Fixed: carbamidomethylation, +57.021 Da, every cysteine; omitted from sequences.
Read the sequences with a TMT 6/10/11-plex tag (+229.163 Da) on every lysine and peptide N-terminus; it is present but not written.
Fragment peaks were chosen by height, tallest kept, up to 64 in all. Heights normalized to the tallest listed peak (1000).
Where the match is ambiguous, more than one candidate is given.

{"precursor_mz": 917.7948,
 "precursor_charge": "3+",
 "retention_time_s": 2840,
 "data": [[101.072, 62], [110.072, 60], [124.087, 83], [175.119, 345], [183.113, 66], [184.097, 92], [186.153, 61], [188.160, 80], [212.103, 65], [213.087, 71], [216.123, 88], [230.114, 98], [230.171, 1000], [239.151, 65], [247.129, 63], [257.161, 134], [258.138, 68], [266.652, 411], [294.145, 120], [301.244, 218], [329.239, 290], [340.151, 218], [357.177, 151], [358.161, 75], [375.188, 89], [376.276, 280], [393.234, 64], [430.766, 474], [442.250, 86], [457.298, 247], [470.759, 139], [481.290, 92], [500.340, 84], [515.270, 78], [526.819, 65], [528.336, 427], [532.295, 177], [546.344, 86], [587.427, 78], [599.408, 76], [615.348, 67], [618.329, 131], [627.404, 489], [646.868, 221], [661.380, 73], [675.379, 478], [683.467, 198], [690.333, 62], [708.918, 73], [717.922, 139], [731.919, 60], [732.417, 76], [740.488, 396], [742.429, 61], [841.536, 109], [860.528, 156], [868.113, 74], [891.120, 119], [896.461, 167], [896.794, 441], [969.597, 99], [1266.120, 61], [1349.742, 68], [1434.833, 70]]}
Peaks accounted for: 101.072 immonium Q; 175.119 y1; 230.171 tag ion; 258.138 y4-NH3++; 266.652 y4++; 301.244 a1; 329.239 b1; 340.151 int. EEV-H2O; 358.161 int. EEV; 457.298 b2; 500.340 a3; 515.270 y4-NH3; 528.336 b3; 532.295 y4; 599.408 a4; 627.404 b4; 740.488 b5; 841.536 b6; 896.461 precursor-CH4SO+++; 896.794 precursor-CH4SO+++ M+1; 969.597 b7
Proposed peptide: VQAVITQM(+15.99)EEVCQTIEDNSRR
Match confidence: 90%
Molecular formula: C109[13C]4H192N33[15N]O41S2
Mass error: +3.5 ppm
Cleavages seen: 9 of 20
Neutral mass: 2750.363 Da
Residues the ladder does not order: M8-D17, N18-R20

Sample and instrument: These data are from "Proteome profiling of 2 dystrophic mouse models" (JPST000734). Sample origin: Mus musculus. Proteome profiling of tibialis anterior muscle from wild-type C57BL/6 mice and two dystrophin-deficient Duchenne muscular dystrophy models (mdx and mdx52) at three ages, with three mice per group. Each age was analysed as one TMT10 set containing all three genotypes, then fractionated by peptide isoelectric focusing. Conditions of this sample: strain: C57BL/6 background; material: tibialis anterior muscle; health: mixed: healthy and Duchenne muscular dystrophy models; time: 80 weeks of age; multiplexed genotypes: wild type, mdx, mdx52 (3 mice each); fraction: IEF fraction 43. Enzyme used for proteolysis: trypsin. Which instrument and fragmentation? Q Exactive and HCD.